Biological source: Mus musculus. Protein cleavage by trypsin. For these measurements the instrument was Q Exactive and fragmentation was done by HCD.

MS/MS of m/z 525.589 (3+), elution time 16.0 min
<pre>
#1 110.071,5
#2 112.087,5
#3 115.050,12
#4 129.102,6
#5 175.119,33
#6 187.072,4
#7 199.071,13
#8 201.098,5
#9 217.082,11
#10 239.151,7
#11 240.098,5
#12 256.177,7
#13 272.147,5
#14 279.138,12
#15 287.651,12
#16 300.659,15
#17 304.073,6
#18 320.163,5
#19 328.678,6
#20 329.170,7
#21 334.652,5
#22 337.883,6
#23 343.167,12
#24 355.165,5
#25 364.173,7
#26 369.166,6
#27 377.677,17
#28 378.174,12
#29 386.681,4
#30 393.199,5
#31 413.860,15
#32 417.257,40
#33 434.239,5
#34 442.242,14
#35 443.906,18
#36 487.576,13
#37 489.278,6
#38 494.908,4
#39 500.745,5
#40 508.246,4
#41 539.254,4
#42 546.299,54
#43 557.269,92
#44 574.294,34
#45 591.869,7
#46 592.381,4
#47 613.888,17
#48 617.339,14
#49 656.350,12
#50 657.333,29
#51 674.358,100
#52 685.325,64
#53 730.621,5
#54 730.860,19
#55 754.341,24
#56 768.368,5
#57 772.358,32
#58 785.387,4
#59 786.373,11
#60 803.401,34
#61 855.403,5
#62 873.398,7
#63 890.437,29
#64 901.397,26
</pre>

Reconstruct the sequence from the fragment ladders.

The precursor ion at m/z 525.589 carries charge 3+, so its neutral mass is 1573.745 Da.

Here is the y series, read from the C-terminus and starting from water plus a proton (19.018):
y1 175.119: +156.101 = R
y 417.257: +242.138 = perhaps E + L/I, or K + N (order unknown)
y 546.299: +129.042 = E
y 674.358: +128.059 = Q
y 803.401: +129.043 = E
y 890.437: +87.036 = S
End of the y ladder to MH+: 684.32 = an open gap

b fragments, read from the N-terminus, starting with one proton (1.007):
b2 256.177: +255.170 = perhaps R + V (order unknown)
b 442.242: +186.065 = perhaps W, or A + D, or E + G (order unknown)
b 557.269: +115.027 = D
b 685.325: +128.056 = Q
b 772.358: +87.033 = S
b 901.397: +129.039 = E

These singly charged ions give only part of the sequence: (255.170 Da)(186.065 Da)DQSEQE(242.138 Da)R.

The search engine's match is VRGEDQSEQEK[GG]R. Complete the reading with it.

Gap 255.170 -> VR (255.170)
Gap 186.065 -> GE (186.064)
Gap 242.138 -> K[GG] (242.138)
The whole peptide comes to 1573.744 Da, against 1573.745 measured.

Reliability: near certain
Assignments: imm R-17 at 112.09; y1 at 175.12; internal GE at 187.07; internal SE-18 at 199.07; internal SE at 217.08; b2-17 at 239.15; b2 at 256.18; b5^2 at 279.14; y4-18^2 at 328.68; y4-17^2 at 329.17; b6-17^2 at 334.65; b6^2 at 343.17; b7-18^2 at 377.68; b7-17^2 at 378.17; b7^2 at 386.68; y5-18^2 at 393.20; y2 at 417.26; b4 at 442.24; y7-18^2 at 500.75; b5-18 at 539.25; y3 at 546.30; b5 at 557.27; y4-18 at 656.35; y4-17 at 657.33; y4 at 674.36; b6 at 685.33; b7-18 at 754.34; b7 at 772.36; y5-18 at 785.39; y5-17 at 786.37; y5 at 803.40; y6-17 at 873.40; y6 at 890.44; b8 at 901.40